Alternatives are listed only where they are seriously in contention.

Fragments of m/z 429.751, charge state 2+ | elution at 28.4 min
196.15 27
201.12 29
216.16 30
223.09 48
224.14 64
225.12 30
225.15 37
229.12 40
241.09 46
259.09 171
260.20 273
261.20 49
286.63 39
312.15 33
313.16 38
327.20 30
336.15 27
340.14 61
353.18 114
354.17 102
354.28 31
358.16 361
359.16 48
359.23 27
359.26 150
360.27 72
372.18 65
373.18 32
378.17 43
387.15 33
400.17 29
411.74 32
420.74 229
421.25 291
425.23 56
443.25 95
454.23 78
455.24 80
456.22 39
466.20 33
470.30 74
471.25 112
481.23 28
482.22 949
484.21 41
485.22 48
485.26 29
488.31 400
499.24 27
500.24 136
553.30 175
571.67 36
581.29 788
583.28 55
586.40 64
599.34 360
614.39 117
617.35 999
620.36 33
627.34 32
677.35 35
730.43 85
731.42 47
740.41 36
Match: QIEEVIK 99%
Mods: none | Elemental formula: C38H67N9O13 | Measured neutral mass: 857.487 Da | Residues whose order the peaks leave open: I6-K7
Assignments:
- int. EV-CO, 201.12
- b2-H2O, 224.14
- b2-NH3, 225.12
- int. EV, 229.12
- int. EE, 259.09
- y2, 260.20
- b3-H2O, 353.18
- b3-NH3, 354.17
- int. EEV, 358.16
- y3, 359.26
- prec-H2O++, 420.74
- y4-H2O, 470.30
- int. IEEV, 471.25
- b4-H2O, 482.22
- y4, 488.31
- b4, 500.24
- b5-H2O, 581.29
- y5-H2O, 599.34
- y5, 617.35
- y6, 730.43

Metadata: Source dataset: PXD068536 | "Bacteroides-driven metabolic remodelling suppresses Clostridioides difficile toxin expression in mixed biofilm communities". Sample species: Phocaeicola dorei CL02T00C15. Sample conditions: strain: CL02T00C15; medium: SAB+ broth. Cleavage enzyme: trypsin. Spectrometer: timsTOF Pro.